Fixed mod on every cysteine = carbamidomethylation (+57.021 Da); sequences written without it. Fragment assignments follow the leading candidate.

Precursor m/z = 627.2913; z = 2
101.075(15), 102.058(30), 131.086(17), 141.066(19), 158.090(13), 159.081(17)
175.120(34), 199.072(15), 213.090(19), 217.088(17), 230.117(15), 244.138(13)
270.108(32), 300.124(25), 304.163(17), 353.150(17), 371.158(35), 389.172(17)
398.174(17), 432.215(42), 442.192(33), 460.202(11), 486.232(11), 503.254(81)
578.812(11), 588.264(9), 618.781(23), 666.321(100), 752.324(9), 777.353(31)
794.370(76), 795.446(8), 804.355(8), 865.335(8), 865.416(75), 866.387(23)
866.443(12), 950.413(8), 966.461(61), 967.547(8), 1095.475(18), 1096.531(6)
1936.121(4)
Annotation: {"y_1 +R": 175.120, "y_2 +E": 304.163, "y_3 +Q": 432.215, "y_4 +A": 503.254, "y_5 +Y": 666.321, "y_6 +Q": 794.370, "y_7 +A": 865.416, "y_8 +T": 966.461, "b_4": 389.172, "b_5 +A": 460.202, "b_6 +Q": 588.264, "b_9 +YAQ": 950.413, "y_1-NH3": 158.090, "y_4-NH3": 486.232, "y_6-NH3": 777.353, "b_2-H2O": 141.066, "b_3-H2O": 270.108, "b_4-H2O": 371.158, "b_5-H2O": 442.192, "b_8-H2O": 804.355, "precursor-NH3(2+)": 618.781}
Candidate: ASETAQYAQER
ID confidence: 99%
PTMs: none
Precursor mass error: -0.3 ppm
Explained intensity: 69%
Cleavages seen: 8 of 10
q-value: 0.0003
Measured neutral mass: 1252.568 Da
Stretches of unproven order: A1-E3

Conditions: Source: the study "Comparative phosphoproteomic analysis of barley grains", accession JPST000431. Sample details: organism: Hordeum vulgare; material: seed embryo; extract: phosphopeptide enrichment (HAMMOC). enzyme=trypsin. The measurements were made on TripleTOF 5600.